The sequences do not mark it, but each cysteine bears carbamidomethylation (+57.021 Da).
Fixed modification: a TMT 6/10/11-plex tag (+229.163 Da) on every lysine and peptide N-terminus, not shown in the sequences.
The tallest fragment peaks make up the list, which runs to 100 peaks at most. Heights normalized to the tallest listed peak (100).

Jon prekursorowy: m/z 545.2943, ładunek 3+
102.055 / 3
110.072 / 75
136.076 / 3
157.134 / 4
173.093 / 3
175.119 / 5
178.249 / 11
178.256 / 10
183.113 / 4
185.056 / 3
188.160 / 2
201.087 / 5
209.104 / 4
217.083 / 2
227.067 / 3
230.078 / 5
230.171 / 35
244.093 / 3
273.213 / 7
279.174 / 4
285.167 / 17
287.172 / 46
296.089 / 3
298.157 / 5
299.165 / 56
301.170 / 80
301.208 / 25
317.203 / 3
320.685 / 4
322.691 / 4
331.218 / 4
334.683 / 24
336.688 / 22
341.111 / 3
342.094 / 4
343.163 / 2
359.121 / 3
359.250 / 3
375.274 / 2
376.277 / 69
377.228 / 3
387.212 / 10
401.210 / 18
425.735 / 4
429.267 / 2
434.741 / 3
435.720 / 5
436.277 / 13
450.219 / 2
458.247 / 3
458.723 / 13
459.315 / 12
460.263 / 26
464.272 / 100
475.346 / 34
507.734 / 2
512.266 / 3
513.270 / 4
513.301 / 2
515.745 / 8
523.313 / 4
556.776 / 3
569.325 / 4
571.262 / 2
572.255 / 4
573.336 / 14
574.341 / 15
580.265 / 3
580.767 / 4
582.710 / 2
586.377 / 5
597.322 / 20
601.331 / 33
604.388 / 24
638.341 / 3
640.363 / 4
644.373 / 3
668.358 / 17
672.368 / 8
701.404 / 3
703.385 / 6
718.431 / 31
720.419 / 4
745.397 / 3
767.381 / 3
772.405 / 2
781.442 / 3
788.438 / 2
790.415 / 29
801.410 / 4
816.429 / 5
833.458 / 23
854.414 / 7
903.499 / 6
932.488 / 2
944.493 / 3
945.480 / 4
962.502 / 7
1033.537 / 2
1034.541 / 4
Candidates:
1. AYHAEN(deam)NEVK (prob. 98%)
PTMs: deamidation on N6; Monoisotopic mass: 1632.8513 Da; Precursor error: +6.0 ppm; Share of listed intensity explained: 61%; Backbone bonds with an ion: 9 of 9; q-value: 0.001; Protein: S-adenosyl-L-methionine-dependent methyltransferase (Dhaf_1131, B8FZW7); Position in protein: 16-25; Taxon: Desulfitobacterium hafniense; Precursor neutral mass: 1632.861 Da
Annotation: 102.06 (Imm-E), 110.07 (Imm-H), 136.08 (Imm-Y), 173.09 (int AE-CO), 201.09 (int AE), 209.10 (int HA), 230.08 (int N(deam)N), 230.17 (intact tag), 244.09 (int NE), 273.21 (a1), 301.17 (b3^2), 301.21 (b1), 336.69 (b4^2), 341.11 (int EN(deam)N-H2O), 343.16 (int NEV), 359.12 (int EN(deam)N), 359.25 (y1-NH3), 376.28 (y1), 401.21 (b5^2), 436.28 (a2), 458.72 (b6^2), 464.27 (b2), 475.35 (y2), 515.75 (b7^2), 571.26 (b8-H2O^2), 573.34 (a3), 580.27 (b8^2), 580.77 (b8^2 13C), 586.38 (y3-H2O), 601.33 (b3), 604.39 (y3), 644.37 (a4), 672.37 (b4), 701.40 (y4-NH3), 718.43 (y4), 801.41 (b5), 816.43 (y5-NH3), 833.46 (y5), 944.49 (y6-H2O), 945.48 (y6-NH3), 962.50 (y6), 1033.54 (y7)

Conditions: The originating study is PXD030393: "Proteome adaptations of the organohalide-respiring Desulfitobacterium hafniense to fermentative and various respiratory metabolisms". Sample source (organism): Desulfitobacterium hafniense DCB-2. The sample: strain: DCB-2; material: cells; extract: OFF-Gel peptide fraction; fraction: 02. Proteins were proteolysed with trypsin. Recorded with HCD fragmentation (instrument: Orbitrap Fusion Lumos).